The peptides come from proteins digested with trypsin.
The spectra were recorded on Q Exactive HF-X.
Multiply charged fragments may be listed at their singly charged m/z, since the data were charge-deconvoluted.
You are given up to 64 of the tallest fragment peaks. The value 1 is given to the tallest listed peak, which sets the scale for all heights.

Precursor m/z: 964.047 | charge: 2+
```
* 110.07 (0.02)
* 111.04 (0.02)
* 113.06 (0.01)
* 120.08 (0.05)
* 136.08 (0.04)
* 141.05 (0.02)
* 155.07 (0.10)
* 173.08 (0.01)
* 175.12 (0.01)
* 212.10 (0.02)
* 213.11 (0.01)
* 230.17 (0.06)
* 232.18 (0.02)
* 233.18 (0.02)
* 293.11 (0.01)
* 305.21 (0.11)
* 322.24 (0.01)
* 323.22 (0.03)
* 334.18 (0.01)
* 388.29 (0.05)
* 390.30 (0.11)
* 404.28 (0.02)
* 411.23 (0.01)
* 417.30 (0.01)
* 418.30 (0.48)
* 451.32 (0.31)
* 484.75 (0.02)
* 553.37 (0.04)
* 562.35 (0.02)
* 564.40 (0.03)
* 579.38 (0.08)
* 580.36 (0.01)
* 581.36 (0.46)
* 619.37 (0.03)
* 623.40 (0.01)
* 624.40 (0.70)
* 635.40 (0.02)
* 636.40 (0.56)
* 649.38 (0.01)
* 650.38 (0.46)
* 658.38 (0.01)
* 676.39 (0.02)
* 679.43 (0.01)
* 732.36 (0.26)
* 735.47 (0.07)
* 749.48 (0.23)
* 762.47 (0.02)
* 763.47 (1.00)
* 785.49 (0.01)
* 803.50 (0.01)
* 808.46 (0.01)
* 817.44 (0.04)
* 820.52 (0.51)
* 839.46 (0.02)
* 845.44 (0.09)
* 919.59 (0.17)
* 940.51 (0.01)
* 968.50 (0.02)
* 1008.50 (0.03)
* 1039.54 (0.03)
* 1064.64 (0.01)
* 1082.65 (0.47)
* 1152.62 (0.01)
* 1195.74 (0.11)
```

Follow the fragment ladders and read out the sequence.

Precursor at m/z 964.047 and 2+, hence neutral mass 1926.079 Da.

y fragments, read from the C-terminus, starting with one water and one proton (19.018):
y1 451.32: +432.30 = K(+304.21)
y2 579.38: +128.06 = Q
y3 636.40: +57.02 = G
y4 749.48: +113.08 = L/I
y5 820.52: +71.04 = A
y6 919.59: +99.07 = V
y7 1082.65: +163.06 = Y
y8 1195.74: +113.09 = L/I
Beyond the last y ion, up to the whole peptide (MH+): 731.35 = an unresolved gap

Starting from a proton (1.007), the b series reads from the N-terminus:
b1 418.30: +417.29 = L/I with the terminal +304.21
b2 581.36: +163.06 = Y
b3 732.36: +151.00 = C(+47.98)
b4 845.44: +113.08 = L/I
b5 1008.50: +163.06 = Y

With a calculated mass of 1926.078 Da, [+304.2071]-LYC[+47.9847]IYVAIGQK[+304.2071] is the matched peptide. Caveat: nothing in these steps tells L from I.

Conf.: strong, 90%
Ions assigned: Y immonium (136.08) | tag ion (305.21) | internal-YVA (334.18) | a(1) (390.30) | b(1) (418.30) | y(1) (451.32) | a(2) (553.37) | y(2)-NH3 (562.35) | y(2) (579.38) | b(2) (581.36) | y(3)-NH3 (619.37) | y(3) (636.40) | b(3) (732.36) | y(4) (749.48) | y(5)-NH3 (803.50) | a(4) (817.44) | y(5) (820.52) | b(4) (845.44) | y(6) (919.59) | b(5) (1008.50) | y(7) (1082.65) | y(8) (1195.74)